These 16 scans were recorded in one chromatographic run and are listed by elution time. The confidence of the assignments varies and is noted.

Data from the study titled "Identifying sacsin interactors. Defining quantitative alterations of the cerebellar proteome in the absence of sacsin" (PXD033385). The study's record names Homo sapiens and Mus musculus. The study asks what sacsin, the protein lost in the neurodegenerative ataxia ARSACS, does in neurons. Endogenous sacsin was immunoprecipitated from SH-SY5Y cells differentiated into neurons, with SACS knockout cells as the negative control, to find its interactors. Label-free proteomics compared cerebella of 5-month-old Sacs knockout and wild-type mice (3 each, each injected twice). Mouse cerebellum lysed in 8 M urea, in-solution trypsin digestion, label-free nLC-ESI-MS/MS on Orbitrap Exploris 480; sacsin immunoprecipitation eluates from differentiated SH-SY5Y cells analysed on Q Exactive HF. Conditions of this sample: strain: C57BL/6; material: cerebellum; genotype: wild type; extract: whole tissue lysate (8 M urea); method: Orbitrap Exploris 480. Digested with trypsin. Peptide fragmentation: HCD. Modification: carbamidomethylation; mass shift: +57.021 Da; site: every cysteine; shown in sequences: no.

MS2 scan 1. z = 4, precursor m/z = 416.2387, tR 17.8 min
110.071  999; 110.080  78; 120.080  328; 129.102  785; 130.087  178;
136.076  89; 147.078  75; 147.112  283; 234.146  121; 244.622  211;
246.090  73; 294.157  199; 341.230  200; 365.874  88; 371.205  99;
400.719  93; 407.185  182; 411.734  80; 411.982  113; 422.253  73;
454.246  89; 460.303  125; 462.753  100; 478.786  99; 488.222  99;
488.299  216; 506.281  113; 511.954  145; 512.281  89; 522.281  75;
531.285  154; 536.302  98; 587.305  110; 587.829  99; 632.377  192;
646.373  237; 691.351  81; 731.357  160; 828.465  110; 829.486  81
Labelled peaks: immonium H (110.071), immonium F (120.080), y1-H2O (129.102), y1-NH3 (130.087), y1 (147.112), y2 (234.146), b3 (341.230), b9+++ (365.874), y3 (371.205), precursor-H2O++++ (411.734), precursor-NH3++++ (411.982), y8-NH3++ (454.246), a4 (460.303), y8++ (462.753), b4 (488.299), y9-H2O++ (522.281), y9++ (531.285), y10++ (587.829), b11++ (646.373)
Putative peptide: RALFLHNRSPVHSK (high)
Calculated monoisotopic mass: 1660.9274 Da
Backbone bonds with an ion: 8 of 13
Precursor neutral mass: 1660.926 Da

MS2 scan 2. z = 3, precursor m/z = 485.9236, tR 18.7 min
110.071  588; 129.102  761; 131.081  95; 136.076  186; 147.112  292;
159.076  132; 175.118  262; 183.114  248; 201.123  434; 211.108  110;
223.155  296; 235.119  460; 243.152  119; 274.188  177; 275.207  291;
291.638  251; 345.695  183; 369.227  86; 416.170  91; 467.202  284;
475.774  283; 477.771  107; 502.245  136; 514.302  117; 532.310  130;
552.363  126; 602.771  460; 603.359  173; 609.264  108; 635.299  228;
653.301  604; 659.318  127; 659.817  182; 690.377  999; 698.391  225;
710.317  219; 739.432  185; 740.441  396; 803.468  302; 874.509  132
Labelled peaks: immonium H (110.071), y1-H2O (129.102), internal SA-CO (131.081), immonium Y (136.076), y1 (147.112), internal SA (159.076), internal LS-H2O (183.114), internal LS (201.123), b2 (235.119), y2 (275.207), b5++ (291.638), y6++ (345.695), b4-H2O (467.202), y9-NH3++ (477.771), y4-H2O (514.302), y4 (532.310), b6-H2O (635.299), b6 (653.301), y6 (690.377), y7 (803.468), y8 (874.509)
Putative peptide: PHSYPALSAEQKK (high)
Calculated monoisotopic mass: 1454.7518 Da
Backbone bonds with an ion: 7 of 12
Precursor neutral mass: 1454.749 Da

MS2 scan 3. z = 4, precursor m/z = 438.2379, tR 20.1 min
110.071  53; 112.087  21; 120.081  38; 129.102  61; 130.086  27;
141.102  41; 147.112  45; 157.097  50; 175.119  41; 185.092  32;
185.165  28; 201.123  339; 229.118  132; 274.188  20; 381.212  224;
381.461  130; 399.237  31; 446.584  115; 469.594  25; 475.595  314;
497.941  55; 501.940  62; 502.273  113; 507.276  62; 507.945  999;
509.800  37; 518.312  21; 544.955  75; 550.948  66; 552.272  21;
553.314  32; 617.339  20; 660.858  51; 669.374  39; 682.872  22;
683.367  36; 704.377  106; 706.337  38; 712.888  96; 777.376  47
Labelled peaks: immonium R-NH3 (112.087), internal PS-CO (157.097), y1 (175.119), internal PS (185.092), a2 (201.123), b2 (229.118), y14++++ (381.212), y14++++ isotope (381.461), y12+++ (446.584), y13+++ (475.595), y14+++ (507.945), y9-NH3++ (509.800), y9++ (518.312), y10-NH3++ (553.314), y11-NH3++ (617.339), y12-NH3++ (660.858), y12++ (669.374), y13-NH3++ (704.377), y13++ (712.888)
Putative peptide: VEPSSQSPGRSPRLPR (fairly high)
Calculated monoisotopic mass: 1748.9282 Da
Backbone bonds with an ion: 5 of 15
Precursor neutral mass: 1748.922 Da

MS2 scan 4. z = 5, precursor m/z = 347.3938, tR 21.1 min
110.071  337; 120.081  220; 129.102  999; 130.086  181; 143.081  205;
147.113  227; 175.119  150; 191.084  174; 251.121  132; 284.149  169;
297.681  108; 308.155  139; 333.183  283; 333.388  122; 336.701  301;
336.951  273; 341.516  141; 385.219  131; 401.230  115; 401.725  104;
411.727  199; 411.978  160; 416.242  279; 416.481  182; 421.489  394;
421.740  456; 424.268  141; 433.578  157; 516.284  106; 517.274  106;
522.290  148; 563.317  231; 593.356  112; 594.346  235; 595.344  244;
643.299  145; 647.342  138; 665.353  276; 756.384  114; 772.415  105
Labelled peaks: immonium H (110.071), immonium F (120.081), y1-H2O (129.102), y1-NH3 (130.086), y1 (147.113), y5++ (333.183), y13+++ (522.290), y5 (665.353)
Putative peptide: APSRNGMILKPHFHK (low)
Precursor neutral mass: 1731.933 Da

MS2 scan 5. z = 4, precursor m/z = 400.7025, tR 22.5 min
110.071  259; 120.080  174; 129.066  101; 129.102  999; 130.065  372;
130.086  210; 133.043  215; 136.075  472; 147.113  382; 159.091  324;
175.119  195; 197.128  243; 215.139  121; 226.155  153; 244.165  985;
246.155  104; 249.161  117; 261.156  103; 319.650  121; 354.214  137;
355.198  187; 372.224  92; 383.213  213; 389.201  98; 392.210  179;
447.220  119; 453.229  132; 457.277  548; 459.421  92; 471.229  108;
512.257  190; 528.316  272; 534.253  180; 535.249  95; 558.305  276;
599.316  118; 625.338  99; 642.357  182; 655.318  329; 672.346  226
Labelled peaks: immonium H (110.071), immonium C(cam) (133.043), y1 (175.119), a2 (215.139), y2 (246.155), y3 (383.213), y11+++ (453.229), y4 (512.257), y10++ (599.316), y5 (625.338)
Putative peptide: ELCSERVTIEHAR (high)
Calculated monoisotopic mass: 1598.7835 Da
Backbone bonds with an ion: 7 of 12
Precursor neutral mass: 1598.781 Da
Likely also present: KLTGGANWQPK (3+, m/z 400.56): y1 (147.113), y2 (244.165), y3 (372.224), b5 (457.277), b6 (528.316), y4 (558.305), b7 (642.357), y5 (672.346)

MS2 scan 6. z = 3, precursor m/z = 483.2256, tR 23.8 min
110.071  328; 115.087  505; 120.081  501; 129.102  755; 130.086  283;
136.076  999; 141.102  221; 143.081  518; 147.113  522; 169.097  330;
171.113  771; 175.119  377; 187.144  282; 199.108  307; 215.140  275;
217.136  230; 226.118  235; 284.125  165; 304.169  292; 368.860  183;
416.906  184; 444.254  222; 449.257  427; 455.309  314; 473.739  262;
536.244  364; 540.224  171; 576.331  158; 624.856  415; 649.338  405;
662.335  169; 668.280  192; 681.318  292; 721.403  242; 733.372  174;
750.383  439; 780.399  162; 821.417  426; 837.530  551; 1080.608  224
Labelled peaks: immonium H (110.071), y1-H2O (129.102), y1-NH3 (130.086), immonium Y (136.076), y1 (147.113), b6 (668.280), y5 (681.318), y6 (780.399)
Putative peptide: HIDCAAVYQNEK (fairly high)
Calculated monoisotopic mass: 1446.6562 Da
Backbone bonds with an ion: 3 of 11
Precursor neutral mass: 1446.655 Da

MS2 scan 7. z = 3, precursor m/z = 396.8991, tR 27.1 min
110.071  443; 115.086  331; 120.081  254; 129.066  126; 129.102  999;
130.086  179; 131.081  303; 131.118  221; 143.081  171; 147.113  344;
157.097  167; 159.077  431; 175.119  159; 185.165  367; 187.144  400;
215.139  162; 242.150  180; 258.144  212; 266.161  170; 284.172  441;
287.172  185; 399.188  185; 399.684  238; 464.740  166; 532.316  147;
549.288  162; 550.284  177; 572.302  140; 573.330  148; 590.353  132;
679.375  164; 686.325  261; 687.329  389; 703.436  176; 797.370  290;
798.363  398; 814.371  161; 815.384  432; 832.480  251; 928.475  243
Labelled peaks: a2 (115.086), y1-H2O (129.102), y1-NH3 (130.086), b2 (143.081), y1 (147.113), y5-NH3 (573.330), y5 (590.353), y6 (703.436), y7 (832.480)
Putative peptide: AATLELSEVKK (high)
Calculated monoisotopic mass: 1187.6762 Da
Backbone bonds with an ion: 5 of 10
Precursor neutral mass: 1187.675 Da

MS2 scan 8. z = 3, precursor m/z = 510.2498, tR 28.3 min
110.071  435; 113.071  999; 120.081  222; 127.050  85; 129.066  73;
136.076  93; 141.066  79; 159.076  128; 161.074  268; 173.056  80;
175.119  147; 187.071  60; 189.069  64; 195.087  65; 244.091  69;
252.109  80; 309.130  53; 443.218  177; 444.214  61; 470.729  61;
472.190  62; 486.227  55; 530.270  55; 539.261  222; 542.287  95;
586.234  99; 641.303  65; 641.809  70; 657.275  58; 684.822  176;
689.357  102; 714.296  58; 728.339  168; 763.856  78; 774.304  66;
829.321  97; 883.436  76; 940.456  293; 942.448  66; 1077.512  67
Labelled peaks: -
Putative peptide: not identified
Precursor neutral mass: 1527.728 Da

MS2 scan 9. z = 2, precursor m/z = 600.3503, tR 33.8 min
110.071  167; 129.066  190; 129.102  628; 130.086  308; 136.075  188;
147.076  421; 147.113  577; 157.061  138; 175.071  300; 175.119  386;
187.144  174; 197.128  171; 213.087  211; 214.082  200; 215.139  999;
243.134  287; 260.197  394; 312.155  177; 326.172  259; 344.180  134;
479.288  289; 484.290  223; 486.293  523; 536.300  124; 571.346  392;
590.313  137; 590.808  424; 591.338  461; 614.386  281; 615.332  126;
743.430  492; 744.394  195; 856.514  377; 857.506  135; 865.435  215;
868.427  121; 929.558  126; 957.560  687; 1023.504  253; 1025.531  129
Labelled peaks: y1-H2O (129.102), y1-NH3 (130.086), y1 (147.113), a2 (215.139), b2 (243.134), y2 (260.197), b3-H2O (326.172), b3 (344.180), y8++ (479.288), y4 (486.293), precursor-H2O++ (591.338), y5 (614.386), y6 (743.430), y7 (856.514), y8 (957.560)
Putative peptide: ELTLEKPELK (fairly high)
Calculated monoisotopic mass: 1198.6809 Da
Backbone bonds with an ion: 7 of 9
Precursor neutral mass: 1198.686 Da

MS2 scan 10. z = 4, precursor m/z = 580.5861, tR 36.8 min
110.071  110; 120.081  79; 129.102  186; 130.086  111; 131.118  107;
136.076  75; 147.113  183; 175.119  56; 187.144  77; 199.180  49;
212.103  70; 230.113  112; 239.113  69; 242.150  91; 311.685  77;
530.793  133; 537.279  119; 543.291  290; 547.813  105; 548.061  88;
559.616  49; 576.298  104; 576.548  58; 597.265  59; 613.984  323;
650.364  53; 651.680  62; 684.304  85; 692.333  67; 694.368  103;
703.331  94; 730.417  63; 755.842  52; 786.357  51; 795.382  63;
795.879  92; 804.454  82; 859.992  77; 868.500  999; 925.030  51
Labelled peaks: y1-H2O (129.102), y1-NH3 (130.086), y1 (147.113), internal GAT-H2O (212.103), internal GAT (230.113), b2 (242.150), y15-NH3++ (859.992), y15++ (868.500), y16++ (925.030)
Putative peptide: IQGATIPINQARPNRNLTLTK (low)
Precursor neutral mass: 2318.315 Da

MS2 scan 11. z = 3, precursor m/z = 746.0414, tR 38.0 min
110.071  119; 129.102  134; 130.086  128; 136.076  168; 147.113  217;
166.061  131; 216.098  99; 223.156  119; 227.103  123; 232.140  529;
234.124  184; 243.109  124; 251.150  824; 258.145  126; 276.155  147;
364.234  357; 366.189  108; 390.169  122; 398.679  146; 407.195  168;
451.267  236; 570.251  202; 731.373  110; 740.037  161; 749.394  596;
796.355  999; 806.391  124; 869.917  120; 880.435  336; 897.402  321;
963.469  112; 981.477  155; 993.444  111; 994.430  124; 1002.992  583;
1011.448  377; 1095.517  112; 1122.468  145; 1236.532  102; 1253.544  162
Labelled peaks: immonium Y (136.076), y2 (232.140), precursor-H2O+++ (740.037), y7 (806.391), y15++ (869.917), b17++ (1002.992)
Putative peptide: LIRDGERVEAYQWSVSDGR (low)
Precursor neutral mass: 2235.102 Da
Likely also present: LHISPSNMTNQNTPEYMEK (3+, m/z 745.34): y1 (147.113), b2 (251.150), y2 (276.155), b3 (364.234), y3 (407.195), b4 (451.267), b7 (749.394), y6 (796.355), b8 (880.435), y7 (897.402), b9 (981.477), y8 (1011.448), y10 (1253.544)

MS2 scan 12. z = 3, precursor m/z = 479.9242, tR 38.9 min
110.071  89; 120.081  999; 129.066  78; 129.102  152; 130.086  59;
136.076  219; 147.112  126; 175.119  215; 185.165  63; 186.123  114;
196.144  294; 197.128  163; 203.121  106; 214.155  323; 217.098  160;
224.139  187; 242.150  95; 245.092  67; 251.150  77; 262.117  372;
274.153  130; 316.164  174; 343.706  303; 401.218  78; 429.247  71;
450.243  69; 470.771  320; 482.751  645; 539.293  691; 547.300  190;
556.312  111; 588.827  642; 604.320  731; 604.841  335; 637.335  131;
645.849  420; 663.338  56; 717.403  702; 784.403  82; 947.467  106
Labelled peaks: immonium F (120.081), immonium Y (136.076), y1 (175.119), b2-NH3 (245.092), b2 (262.117), y6++ (343.706), y7++ (401.218), y8++ (482.751), y9++ (539.293), y10++ (588.827), b5 (637.335), y11++ (645.849), y7-NH3 (784.403), y8-NH3 (947.467)
Putative peptide: FNVLYDRQGIGR (high)
Calculated monoisotopic mass: 1436.7524 Da
Backbone bonds with an ion: 7 of 11
Precursor neutral mass: 1436.751 Da
Likely also present: QIIGPFQR (2+, m/z 479.78): b2 (242.150), y3 (450.243), y4 (547.300), y5 (604.320), y6 (717.403)

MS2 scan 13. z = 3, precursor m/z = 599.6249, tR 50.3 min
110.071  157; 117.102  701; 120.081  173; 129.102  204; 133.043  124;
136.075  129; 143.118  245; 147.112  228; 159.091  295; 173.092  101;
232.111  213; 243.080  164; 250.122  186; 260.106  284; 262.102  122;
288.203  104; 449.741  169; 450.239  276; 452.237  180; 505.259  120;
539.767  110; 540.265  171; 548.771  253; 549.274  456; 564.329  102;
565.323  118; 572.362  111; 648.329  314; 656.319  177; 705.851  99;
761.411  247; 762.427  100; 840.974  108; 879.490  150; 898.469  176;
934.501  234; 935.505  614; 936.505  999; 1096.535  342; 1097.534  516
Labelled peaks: y1-H2O (129.102), immonium Y (136.075), y1 (147.112), immonium W (159.091), a2 (173.092), y10++ (656.319), y11++ (705.851)
Putative peptide: EAWVSNDTYWELRK (low)
Precursor neutral mass: 1795.853 Da

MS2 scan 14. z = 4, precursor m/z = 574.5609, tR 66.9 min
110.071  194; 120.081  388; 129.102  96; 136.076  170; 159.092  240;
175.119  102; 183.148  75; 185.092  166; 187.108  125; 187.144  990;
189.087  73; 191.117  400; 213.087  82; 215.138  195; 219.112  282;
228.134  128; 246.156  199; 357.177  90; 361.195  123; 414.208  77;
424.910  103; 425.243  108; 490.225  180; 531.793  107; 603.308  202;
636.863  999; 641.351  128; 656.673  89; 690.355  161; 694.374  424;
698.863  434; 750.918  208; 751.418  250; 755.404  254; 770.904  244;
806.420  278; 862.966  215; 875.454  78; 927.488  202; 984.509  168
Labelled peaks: immonium H (110.071), immonium Y (136.076), immonium W (159.092), y1 (175.119), internal PS (185.092), a2 (187.144), b2 (215.138), internal LN (228.134), internal LNE (357.177), y2 (361.195), y6++ (414.208), b4-NH3 (425.243), y16+++ (656.673), y5 (690.355), y17+++ (694.374), y12++ (770.904), y13++ (806.420), y14++ (862.966), y15++ (927.488), y16++ (984.509)
Putative peptide: TILNELAPRLPSYHSLEWR (high)
Calculated monoisotopic mass: 2294.2172 Da
Backbone bonds with an ion: 10 of 18
Precursor neutral mass: 2294.214 Da

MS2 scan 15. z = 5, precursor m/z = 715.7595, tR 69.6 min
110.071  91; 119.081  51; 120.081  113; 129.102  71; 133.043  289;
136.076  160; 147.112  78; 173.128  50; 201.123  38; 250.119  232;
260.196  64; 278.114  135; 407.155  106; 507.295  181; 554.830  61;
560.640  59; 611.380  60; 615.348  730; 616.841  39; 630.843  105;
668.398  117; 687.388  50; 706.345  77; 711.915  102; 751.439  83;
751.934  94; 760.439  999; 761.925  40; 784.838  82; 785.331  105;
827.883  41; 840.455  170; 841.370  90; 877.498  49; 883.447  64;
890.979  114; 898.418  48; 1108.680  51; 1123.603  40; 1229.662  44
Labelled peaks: immonium H (110.071), immonium F (120.081), y1-H2O (129.102), immonium C(cam) (133.043), immonium Y (136.076), y1 (147.112), a2 (250.119), y2 (260.196), b2 (278.114), b3 (407.155), y15+++ (507.295), y11++ (554.830), y16+++ (560.640), y12++ (611.380), y13++ (668.398), y14++ (711.915), y15-H2O++ (751.439), y15-NH3++ (751.934), y15++ (760.439), b12++ (784.838), y16++ (840.455), b13++ (841.370), y17++ (890.979)
Putative peptide: NYEFM(ox)WNPHLGYILTCPSNLGTGLRAGVHIK (fairly high)
Calculated monoisotopic mass: 3573.7649 Da
Backbone bonds with an ion: 13 of 30
Precursor neutral mass: 3573.761 Da

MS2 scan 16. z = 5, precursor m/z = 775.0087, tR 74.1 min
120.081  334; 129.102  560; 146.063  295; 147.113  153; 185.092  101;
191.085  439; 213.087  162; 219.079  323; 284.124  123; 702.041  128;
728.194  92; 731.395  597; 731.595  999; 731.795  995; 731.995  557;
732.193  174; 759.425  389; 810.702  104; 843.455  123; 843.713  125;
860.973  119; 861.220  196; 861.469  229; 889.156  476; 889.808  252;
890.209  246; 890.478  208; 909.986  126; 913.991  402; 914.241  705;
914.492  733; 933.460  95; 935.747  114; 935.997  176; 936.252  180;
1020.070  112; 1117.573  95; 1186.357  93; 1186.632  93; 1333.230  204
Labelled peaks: immonium F (120.081), y1-H2O (129.102), y1 (147.113), a2 (191.085), b2 (219.079), internal PDA (284.124), y32^5 (731.395), y32^5 isotope (731.595), y32^5 2nd isotope (731.795), y32^5 3rd isotope (731.995), y7 (759.425), y23+++ (889.156), y17++ (1020.070), y23++ (1333.230)
Putative peptide: MSPDAMNALFKPTIDSIIEHLRDLFQKPEVSTVK (low)
Precursor neutral mass: 3870.007 Da